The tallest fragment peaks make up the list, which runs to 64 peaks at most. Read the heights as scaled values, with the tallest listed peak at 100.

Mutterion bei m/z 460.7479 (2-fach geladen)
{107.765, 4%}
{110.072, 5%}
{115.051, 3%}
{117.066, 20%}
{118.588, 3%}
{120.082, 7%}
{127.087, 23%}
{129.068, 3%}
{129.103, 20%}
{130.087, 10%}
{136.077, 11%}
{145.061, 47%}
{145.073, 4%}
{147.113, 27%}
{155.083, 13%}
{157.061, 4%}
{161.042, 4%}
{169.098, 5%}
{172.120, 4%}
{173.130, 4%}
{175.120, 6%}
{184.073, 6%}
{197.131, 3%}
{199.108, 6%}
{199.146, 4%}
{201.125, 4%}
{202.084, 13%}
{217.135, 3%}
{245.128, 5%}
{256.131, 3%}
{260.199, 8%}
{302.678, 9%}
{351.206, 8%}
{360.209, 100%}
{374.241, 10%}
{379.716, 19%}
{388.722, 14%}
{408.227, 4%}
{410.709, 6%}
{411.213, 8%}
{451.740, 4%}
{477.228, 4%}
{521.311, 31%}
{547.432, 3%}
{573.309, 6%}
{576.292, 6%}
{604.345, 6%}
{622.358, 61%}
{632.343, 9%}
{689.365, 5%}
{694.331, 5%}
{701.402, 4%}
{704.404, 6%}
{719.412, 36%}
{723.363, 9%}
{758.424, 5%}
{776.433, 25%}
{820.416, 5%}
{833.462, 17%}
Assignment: SGGPTFNIK (prob. 99%)
Precursor mass error: +5.3 ppm | Bonds covered: 8 of 8 | Source protein: Formate--tetrahydrofolate ligase (fhs, A0A1M6DXT7) | Location: 105-113 | Measured neutral mass: 919.481 Da | Order taken from the database: none
Peak annotations: 360.209 [y6++], 622.358 [y5], 145.061 [b2], 719.412 [y6], 521.311 [y4], 147.113 [y1], 776.433 [y7], 127.087 [internal-GP-CO], 129.103 [y1-H2O], 117.066 [a2], 379.716 [y7-H2O++], 833.462 [y8], 388.722 [y7++], 202.084 [b3], 155.083 [internal-GP], 374.241 [y3], 130.087 [y1-NH3], 302.678 [y5-H2O++], 351.206 [y6-H2O++], 260.199 [y2], 120.082 [imm. F], 573.309 [internal-PTFNI], 604.345 [y5-H2O], 199.108 [internal-PT], 184.073 [b3-H2O], 758.424 [y7-H2O], 701.402 [y6-H2O], 451.740 [prec-H2O++], 408.227 [y8-H2O++], 115.051 [internal-GG], 256.131 [internal-GPT]

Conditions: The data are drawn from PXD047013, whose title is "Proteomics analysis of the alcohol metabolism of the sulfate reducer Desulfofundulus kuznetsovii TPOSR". Material from Desulfofundulus sp. TPOSR was analysed. Recorded for this sample: strain: TPOSR (DSM 110707); genome: GCF_011393055.1; material: cells; treatment: lactate (20 mM) as electron donor; time: mid-exponential phase. Cleaved with trypsin. Peptides were fragmented with HCD and the spectra were recorded on Orbitrap Exploris 480.